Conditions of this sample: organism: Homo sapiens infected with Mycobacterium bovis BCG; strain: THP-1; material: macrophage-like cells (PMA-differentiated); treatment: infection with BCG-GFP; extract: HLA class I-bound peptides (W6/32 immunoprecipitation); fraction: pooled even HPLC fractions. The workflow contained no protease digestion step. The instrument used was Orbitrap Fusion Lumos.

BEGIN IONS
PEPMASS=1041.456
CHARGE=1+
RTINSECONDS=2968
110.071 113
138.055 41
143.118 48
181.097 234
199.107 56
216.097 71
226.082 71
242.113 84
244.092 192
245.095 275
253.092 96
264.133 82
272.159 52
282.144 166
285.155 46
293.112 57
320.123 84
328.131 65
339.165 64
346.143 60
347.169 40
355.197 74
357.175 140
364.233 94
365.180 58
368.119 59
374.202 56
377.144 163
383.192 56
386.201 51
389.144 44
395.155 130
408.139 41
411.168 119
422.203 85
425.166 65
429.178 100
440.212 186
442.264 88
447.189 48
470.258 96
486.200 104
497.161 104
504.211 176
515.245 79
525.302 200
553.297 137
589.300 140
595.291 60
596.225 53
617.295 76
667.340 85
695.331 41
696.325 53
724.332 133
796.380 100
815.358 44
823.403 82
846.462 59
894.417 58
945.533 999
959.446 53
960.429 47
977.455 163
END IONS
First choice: M[Oxidation]PTTGINEY (90%)
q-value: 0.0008 | Observed mass: 1040.449 Da | Residues the ladder does not order: N7-Y9
Identified fragments: 245.10 b2, 181.10 b2-CH4SO, 440.21 b5-CH4SO, 504.21 b5, 282.14 b3-CH4SO, 977.46 parent-CH4SO, 589.30 a6, 553.30 b6-CH4SO, 486.20 b5-H2O, 796.38 b8-CH4SO, 429.18 b4-H2O, 667.34 b7-CH4SO, 617.30 b6, 425.17 y3, 346.14 b3, 894.42 y8, 293.11 y2-H2O, 383.19 b4-CH4SO, 696.33 y6, 447.19 b4